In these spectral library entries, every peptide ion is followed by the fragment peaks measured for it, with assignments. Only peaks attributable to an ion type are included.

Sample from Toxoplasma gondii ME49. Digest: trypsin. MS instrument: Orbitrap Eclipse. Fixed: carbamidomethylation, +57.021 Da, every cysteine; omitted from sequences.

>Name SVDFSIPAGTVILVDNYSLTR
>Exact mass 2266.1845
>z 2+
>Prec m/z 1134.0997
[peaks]
    120.080		79 <immonium F>
    159.112		74 <a2>
    175.118		61 <y1>
    187.107		82 <b2>
    235.107		100 <int. FS>
    263.102		66 <int. DF>
    302.134		259 <b3>
    426.234		64 <int. PAGTV>
    449.203		87 <b4>
    518.226		141 <b5-H2O>
    536.237		72 <b5>
    539.321		73 <int. PAGTVI>
    753.390		302 <y6>
    868.418		142 <y7>
    967.486		142 <y8>
    1080.571		206 <y9>
    1193.654		179 <y10>
    1194.658		199 <y10+i>
    1292.724		84 <y11>
    1293.726		119 <y11+i>
    1450.793		100 <y13>
    1451.793		160 <y13+i>
    1600.868		68 <y15-H2O>
    1618.882		1000 <y15>
Assignment confidence: 0.99